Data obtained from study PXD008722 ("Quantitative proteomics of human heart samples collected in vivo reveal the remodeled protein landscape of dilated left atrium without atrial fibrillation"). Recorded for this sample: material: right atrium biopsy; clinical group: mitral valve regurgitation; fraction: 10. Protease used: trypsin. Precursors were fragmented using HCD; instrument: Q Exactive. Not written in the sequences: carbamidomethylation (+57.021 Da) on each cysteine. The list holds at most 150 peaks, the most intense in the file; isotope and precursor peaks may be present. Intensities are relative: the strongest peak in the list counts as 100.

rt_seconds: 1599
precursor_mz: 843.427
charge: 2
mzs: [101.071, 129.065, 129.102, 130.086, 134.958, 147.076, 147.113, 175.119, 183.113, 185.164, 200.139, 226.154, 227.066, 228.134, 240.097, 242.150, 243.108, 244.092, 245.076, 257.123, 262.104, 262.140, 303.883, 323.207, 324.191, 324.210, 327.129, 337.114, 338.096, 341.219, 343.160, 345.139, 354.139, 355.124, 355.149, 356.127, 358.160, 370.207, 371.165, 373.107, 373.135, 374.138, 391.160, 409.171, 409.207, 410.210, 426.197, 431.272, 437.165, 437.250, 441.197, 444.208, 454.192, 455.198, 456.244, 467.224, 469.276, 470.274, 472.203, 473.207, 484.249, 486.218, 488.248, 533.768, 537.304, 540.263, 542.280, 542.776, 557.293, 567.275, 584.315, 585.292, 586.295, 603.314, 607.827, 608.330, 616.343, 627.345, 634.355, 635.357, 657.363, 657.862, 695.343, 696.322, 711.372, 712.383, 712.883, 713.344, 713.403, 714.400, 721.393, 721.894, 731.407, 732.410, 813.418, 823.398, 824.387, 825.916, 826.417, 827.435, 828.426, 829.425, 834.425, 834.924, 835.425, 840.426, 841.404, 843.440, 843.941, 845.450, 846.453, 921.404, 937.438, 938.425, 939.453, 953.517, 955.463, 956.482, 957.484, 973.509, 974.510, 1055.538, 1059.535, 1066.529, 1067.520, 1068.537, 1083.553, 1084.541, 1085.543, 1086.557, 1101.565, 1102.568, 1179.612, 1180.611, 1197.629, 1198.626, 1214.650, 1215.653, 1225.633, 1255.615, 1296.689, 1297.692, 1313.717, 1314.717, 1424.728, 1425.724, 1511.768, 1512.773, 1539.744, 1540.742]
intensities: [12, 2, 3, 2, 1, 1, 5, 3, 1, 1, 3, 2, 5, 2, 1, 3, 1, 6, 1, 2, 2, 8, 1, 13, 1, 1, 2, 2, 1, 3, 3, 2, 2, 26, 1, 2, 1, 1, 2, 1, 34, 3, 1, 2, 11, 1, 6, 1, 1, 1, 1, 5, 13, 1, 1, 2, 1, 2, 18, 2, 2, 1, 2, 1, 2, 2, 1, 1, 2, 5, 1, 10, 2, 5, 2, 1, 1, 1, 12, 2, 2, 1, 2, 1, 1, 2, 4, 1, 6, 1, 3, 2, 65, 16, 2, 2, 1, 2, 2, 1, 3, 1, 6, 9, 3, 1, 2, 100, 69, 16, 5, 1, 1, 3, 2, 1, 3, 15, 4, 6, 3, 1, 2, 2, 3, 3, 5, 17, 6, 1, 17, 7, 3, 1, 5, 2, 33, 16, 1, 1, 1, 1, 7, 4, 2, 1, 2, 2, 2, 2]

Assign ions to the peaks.
101.07 -> Imm-Q, 129.10 -> y1-H2O, 130.09 -> y1-NH3, 147.11 -> y1, 200.14 -> internal QV-CO, 226.15 -> internal PK, 227.07 -> b2-H2O, 228.13 -> internal QV, 242.15 -> internal LQ, 243.11 -> internal QN, 244.09 -> internal DQ, 245.08 -> b2, 257.12 -> internal QQ, 262.14 -> y2, 323.21 -> internal PPK, 324.21 -> internal PPK 13C, 341.22 -> internal QVL, 343.16 -> internal DQV, 345.14 -> a3, 355.12 -> b3-H2O, 356.13 -> b3-H2O 13C, 370.21 -> internal LQQ, 371.17 -> internal QQN, 373.14 -> b3, 374.14 -> b3 13C, 409.21 -> y3, 410.21 -> y3 13C, 437.25 -> internal NPPK, 444.21 -> a4, 454.19 -> b4-H2O, 455.20 -> b4-H2O 13C, 456.24 -> internal DQVL, 469.28 -> internal QVLQ, 470.27 -> internal PPKF, 472.20 -> b4, 473.21 -> b4 13C, 484.25 -> internal LQQN, 488.25 -> internal PKFD, 537.30 -> y4, 542.28 -> y9-H2O²⁺, 557.29 -> a5, 567.28 -> b5-H2O, 585.29 -> b5, 586.30 -> b5 13C, 607.83 -> y10²⁺, 608.33 -> y10²⁺ 13C, 616.34 -> y5-H2O, 634.36 -> y5, 635.36 -> y5 13C, 657.36 -> y11²⁺, 657.86 -> y11²⁺ 13C, 696.32 -> b6-NH3, 712.38 -> y12-H2O²⁺, 712.88 -> y12-NH3²⁺, 713.34 -> b6, 713.40 -> y6-H2O, 714.40 -> y6-H2O 13C, 721.39 -> y12²⁺, 721.89 -> y12²⁺ 13C, 731.41 -> y6, 732.41 -> y6 13C, 823.40 -> b7-H2O, 827.44 -> y7-H2O, 828.43 -> y7-NH3, 829.43 -> y7-NH3 13C, 834.43 -> p-H2O²⁺, 834.92 -> p-H2O²⁺ 13C, 835.43 -> p-H2O²⁺ 13C2, 841.40 -> b7, 845.45 -> y7, 846.45 -> y7 13C, 937.44 -> b8-H2O, 938.43 -> b8-NH3, 956.48 -> y8-NH3, 957.48 -> y8-NH3 13C, 973.51 -> y8, 974.51 -> y8 13C, 1083.55 -> y9-H2O, 1084.54 -> y9-NH3, 1085.54 -> y9-NH3 13C, 1101.57 -> y9, 1102.57 -> y9 13C, 1197.63 -> y10-NH3, 1198.63 -> y10-NH3 13C, 1214.65 -> y10, 1215.65 -> y10 13C, 1296.69 -> y11-NH3, 1297.69 -> y11-NH3 13C, 1313.72 -> y11, 1314.72 -> y11 13C, 1539.74 -> b13, 1540.74 -> b13 13C

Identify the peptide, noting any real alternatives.
EDQVLQQNPPKFDK
Estimated confidence: firm, 99%

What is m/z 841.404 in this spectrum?
The peak at m/z 841.404 is the ion b7, which here means the first 7 residues (EDQVLQQ), charge 1+.